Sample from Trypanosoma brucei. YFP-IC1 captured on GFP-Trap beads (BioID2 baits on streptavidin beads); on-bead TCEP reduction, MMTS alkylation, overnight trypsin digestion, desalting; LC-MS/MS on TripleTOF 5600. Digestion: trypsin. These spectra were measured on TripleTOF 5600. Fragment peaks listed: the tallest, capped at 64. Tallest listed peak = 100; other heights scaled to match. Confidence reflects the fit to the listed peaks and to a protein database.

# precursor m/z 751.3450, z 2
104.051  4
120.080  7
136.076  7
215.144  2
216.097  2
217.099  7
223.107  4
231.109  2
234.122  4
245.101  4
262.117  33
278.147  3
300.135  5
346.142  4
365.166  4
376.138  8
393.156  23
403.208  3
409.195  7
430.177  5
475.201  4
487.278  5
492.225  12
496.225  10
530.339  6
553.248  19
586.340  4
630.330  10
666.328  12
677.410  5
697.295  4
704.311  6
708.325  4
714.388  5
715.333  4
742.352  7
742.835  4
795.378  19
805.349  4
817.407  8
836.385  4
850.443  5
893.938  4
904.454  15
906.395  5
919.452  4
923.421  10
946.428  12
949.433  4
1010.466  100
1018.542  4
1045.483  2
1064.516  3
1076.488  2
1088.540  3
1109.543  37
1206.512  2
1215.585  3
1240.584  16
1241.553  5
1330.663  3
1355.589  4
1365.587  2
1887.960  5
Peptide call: FNMVSQEIGSMMK, probability 0.99
Chemical formula: C63H104N16O20S3 | Calculated monoisotopic mass: 1500.6775 Da | Mass error: -1.4 ppm | Bonds covered: 11 of 12 | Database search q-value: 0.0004 | Protein: Carbamoyl phosphate synthase arginine-specific large chain (Tb05.6E7.720, Q57U86) | Protein positions: 728-740 | Protein's organism: Trypanosoma brucei | Precursor neutral mass: 1500.675 Da
Explained peaks:
imm. M 104.05
imm. F 120.08
int SQ 216.10
a2 234.12
b2-NH3 245.10
b2 262.12
y2 278.15
a3 365.17
b3-NH3 376.14
b3 393.16
y3 409.20
b4-NH3 475.20
b4 492.23
y4 496.23
y5 553.25
y6 666.33
parent-H2O(2+) 742.35
parent-NH3(2+) 742.84
y7 795.38
b7 836.39
y8-NH3 906.40
y8 923.42
b8 949.43
y9 1010.47
b10-NH3 1076.49
y10 1109.54
b11-H2O 1206.51
y11 1240.58
b12 1355.59